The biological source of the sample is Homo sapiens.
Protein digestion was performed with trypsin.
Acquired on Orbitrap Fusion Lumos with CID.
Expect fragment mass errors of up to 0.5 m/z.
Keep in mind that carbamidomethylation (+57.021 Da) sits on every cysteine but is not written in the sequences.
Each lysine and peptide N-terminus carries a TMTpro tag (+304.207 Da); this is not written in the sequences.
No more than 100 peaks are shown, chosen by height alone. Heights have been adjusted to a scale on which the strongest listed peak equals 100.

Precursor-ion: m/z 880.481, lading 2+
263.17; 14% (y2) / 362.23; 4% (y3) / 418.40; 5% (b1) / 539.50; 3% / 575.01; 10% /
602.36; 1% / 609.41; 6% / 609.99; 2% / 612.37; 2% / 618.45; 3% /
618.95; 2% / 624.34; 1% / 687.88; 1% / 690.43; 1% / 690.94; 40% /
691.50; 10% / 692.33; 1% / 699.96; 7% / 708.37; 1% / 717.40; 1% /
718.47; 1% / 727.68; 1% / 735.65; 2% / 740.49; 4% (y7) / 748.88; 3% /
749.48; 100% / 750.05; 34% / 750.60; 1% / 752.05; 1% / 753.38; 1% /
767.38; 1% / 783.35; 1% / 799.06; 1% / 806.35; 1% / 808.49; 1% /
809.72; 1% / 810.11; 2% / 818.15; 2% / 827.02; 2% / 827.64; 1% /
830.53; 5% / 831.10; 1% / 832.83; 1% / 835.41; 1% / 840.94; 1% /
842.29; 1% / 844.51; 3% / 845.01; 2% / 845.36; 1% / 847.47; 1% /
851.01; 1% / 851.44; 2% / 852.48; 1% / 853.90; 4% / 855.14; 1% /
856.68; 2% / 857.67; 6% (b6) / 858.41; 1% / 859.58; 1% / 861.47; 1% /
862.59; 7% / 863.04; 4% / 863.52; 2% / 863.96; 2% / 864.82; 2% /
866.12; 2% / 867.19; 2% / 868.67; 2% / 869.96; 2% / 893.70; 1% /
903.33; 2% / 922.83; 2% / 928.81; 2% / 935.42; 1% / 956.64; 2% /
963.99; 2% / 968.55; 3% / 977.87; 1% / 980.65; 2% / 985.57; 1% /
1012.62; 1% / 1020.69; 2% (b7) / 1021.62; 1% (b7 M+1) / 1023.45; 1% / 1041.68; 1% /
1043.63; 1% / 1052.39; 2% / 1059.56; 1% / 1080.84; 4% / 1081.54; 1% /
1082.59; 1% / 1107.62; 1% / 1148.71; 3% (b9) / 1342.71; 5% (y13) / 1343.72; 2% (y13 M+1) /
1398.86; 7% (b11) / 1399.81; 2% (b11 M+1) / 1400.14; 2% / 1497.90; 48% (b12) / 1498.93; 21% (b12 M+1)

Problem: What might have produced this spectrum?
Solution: IPTAGIYGASYVPF 0.99

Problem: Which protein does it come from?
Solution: RNA-binding protein 47 (RBM47, A0AV96), residues 531 to 544.

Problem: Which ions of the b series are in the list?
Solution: b1, b6, b7, b9, b11 and b12.